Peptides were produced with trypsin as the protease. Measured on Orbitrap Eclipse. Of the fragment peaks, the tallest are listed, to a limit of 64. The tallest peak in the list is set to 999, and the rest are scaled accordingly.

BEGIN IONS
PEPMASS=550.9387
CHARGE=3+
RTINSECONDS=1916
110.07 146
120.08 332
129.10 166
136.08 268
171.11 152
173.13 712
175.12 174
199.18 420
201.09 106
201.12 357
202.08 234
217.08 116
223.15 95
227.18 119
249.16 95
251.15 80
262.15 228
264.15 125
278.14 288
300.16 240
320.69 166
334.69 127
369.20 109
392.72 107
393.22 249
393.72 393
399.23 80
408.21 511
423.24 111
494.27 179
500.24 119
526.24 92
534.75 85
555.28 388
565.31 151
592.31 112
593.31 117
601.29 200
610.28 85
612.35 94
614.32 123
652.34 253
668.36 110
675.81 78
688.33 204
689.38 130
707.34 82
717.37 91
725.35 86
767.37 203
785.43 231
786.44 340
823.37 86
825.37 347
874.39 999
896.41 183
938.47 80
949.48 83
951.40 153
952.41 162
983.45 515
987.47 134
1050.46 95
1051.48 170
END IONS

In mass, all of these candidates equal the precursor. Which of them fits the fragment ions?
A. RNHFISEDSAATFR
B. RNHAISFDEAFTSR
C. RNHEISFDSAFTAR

Answer: A (RNHFISEDSAATFR). Matched b and y ions per candidate: 14 for A, 4 for B and 7 for C.

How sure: 99%
Marked peaks: y9 983.45 | b3 408.21 | b4 555.28 | immonium F 120.08 | b4^2 278.14 | y6 652.34 | y7 767.37 | y8 896.41 | y4 494.27 | y1 175.12 | y5 565.31 | immonium H 110.07 | b5^2 334.69 | b8^2 500.24 | y3 423.24 | b5 668.36 | b6-H2O^2 369.20 | b9-H2O^2 534.75